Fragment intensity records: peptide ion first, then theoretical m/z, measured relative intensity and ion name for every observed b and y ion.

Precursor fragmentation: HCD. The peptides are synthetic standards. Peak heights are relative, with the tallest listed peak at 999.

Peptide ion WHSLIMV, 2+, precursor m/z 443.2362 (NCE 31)
118.09	999	y1
249.13	545	y2
319.18	3	b5^2
324.15	833	b2
411.18	367	b3
524.26	577	b4
637.35	857	b5
768.39	151	b6

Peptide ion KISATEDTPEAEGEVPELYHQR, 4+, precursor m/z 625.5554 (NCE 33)
175.12	402	y1
220.62	37	y3^2
242.19	52	b2
302.15	23	y4^2
303.18	138	y2
314.83	13	y7^3
329.22	39	b3
358.70	51	y5^2
373.19	14	b7^2
400.26	55	b4
423.22	65	y6^2
423.71	66	b8^2
440.24	226	y3
471.74	999	y7^2
472.24	533	b9^2
501.30	50	b5
521.28	145	y8^2
536.76	22	b10^2
551.93	181	y14^3
603.30	325	y4
630.35	127	b6
678.83	50	y11^2
714.35	116	y12^2
716.38	251	y5
745.37	284	b7
778.87	41	y13^2
779.37	36	b15^2
827.40	99	y14^2
827.89	64	b16^2
845.43	120	y6
846.42	350	b8
942.48	947	y7
943.47	451	b9
1041.55	92	y8
1072.52	50	b10
1227.61	50	y10

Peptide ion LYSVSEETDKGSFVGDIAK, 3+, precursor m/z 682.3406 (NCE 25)
147.11	62	y1
218.15	21	y2
277.15	250	b2
331.23	19	y3
364.19	49	b3
446.26	12	y4
503.28	31	y5
602.35	17	y6
679.33	23	b6
683.85	47	y13^2
748.37	43	y14^2
749.42	20	y7
791.88	240	y15^2
836.45	18	y8
841.42	125	y16^2
884.93	999	y17^2
893.47	57	y9
966.47	157	y18^2

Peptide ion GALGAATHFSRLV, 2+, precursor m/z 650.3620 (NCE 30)
118.09	9	y1
129.07	56	b2
231.17	29	y2
242.15	215	b3
299.17	208	b4
370.21	261	b5
379.72	181	y6^2
387.27	90	y3
430.24	158	y7^2
441.25	151	b6
465.76	264	y8^2
474.30	342	y4
501.28	275	y9^2
529.79	977	y10^2
535.28	430	b11^2
542.29	86	b7
586.33	999	y11^2
591.82	341	b12^2
621.37	572	y5
621.85	162	y12^2
679.35	130	b8
758.43	669	y6
826.42	98	b9
859.48	677	y7
930.52	603	y8
1001.55	211	y9
1058.57	574	y10
1069.55	8	b11
1171.66	50	y11

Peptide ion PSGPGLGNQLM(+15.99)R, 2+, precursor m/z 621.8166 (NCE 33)
175.12	208	y1
185.09	384	b2
242.11	321	b3
322.15	128	y2
339.17	69	b4
396.19	85	b5
424.23	38	y7^2
435.24	132	y3
452.74	18	y8^2
501.26	999	y9^2
509.27	200	b6
529.77	580	y10^2
563.30	121	y4
566.29	38	b7
573.29	113	y11^2
677.34	154	y5
680.34	33	b8
734.36	979	y6
808.39	27	b9
847.45	172	y7
904.47	244	y8
921.48	18	b10
1001.52	206	y9
1058.54	292	y10
1068.51	13	b11
1145.57	305	y11

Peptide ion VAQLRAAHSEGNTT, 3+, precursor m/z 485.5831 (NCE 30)
120.07	565	y1
171.11	158	b2
221.11	97	y2
299.17	53	b3
320.20	10	b6^2
355.72	10	b7^2
424.25	154	b8^2
467.76	139	b9^2
532.29	176	b10^2
560.80	361	b11^2
568.36	17	b5
608.25	21	y6
617.82	999	b12^2
639.39	25	b6
642.82	23	y12^2
668.34	160	b13^2
678.34	34	y13^2
710.43	210	b7
847.49	164	b8
934.52	30	b9
1063.56	14	b10
1120.59	14	b11

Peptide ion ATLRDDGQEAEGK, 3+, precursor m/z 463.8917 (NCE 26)
147.11	38	y1
173.09	253	b2
204.13	255	y2
331.16	30	y6^2
333.18	82	y3
336.67	15	b6^2
365.18	27	b7^2
404.21	294	y4
429.21	96	b8^2
493.73	61	b9^2
533.26	484	y5
552.75	126	y10^2
609.29	999	y11^2
659.82	398	y12^2
661.32	24	y6
672.33	57	b6
718.34	29	y7
729.35	131	b7
857.41	90	b8

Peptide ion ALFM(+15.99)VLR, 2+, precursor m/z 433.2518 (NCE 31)
175.12	217	y1
185.13	263	b2
267.66	12	y4^2
288.20	127	y2
332.20	36	b3
341.19	441	y5^2
387.27	485	y3
397.73	65	y6^2
479.23	11	b4
534.31	569	y4
681.38	999	y5
794.46	33	y6

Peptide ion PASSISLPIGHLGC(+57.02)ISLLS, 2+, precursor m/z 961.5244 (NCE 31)
169.10	272	b2
219.13	84	y2
256.13	346	b3
343.16	298	b4
456.25	178	b5
530.79	37	b11^2
543.28	214	b6
587.33	31	b12^2
656.36	163	b7
695.86	225	b14^2
752.40	188	b15^2
795.92	256	b16^2
852.46	43	b17^2
999.53	43	y9
1056.55	131	y10
1060.58	91	b11
1173.66	115	b12
1230.68	191	b13
1266.69	999	y12
1379.77	129	y13
1466.80	293	y14
1503.80	38	b15
1753.95	28	y17

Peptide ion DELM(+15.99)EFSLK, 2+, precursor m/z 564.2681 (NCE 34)
147.11	310	y1
245.08	999	b2
260.20	159	y2
347.23	321	y3
358.16	159	b3
385.69	44	y6^2
442.23	216	y7^2
494.30	263	y4
505.20	36	b4
623.34	440	y5
634.24	17	b5
770.38	494	y6
883.46	299	y7
1012.50	5	y8

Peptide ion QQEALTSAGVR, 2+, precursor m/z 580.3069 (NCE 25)
175.12	65	y1
257.12	155	b2
274.19	14	y2
295.67	4	y6^2
331.21	129	y3
352.21	7	y7^2
386.17	45	b3
387.73	3	y8^2
402.25	117	y4
452.25	25	y9^2
457.20	28	b4
489.28	390	y5
516.28	20	y10^2
570.29	23	b5
590.33	999	y6
671.34	5	b6
703.41	389	y7
774.45	234	y8
829.41	2	b8
903.49	273	y9
985.49	2	b10
1031.55	11	y10

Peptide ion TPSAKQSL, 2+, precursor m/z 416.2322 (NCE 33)
132.10	202	y1
199.11	236	b2
219.13	195	y2
286.14	17	b3
317.18	5	y6^2
347.19	118	y3
350.68	20	b7^2
365.71	999	y7^2
475.29	197	y4
485.27	39	b5
546.32	169	y5
613.33	37	b6
633.36	560	y6
700.36	32	b7
730.41	115	y7

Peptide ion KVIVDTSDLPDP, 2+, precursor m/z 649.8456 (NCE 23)
116.07	712	y1
228.17	17	b2
231.10	67	y2
328.15	894	y3
341.25	71	b3
440.32	74	b4
441.23	54	y4
486.27	38	b9^2
534.80	48	b10^2
555.35	57	b5
592.31	70	b11^2
656.40	39	b6
858.46	147	b8
971.54	999	b9
1183.62	413	b11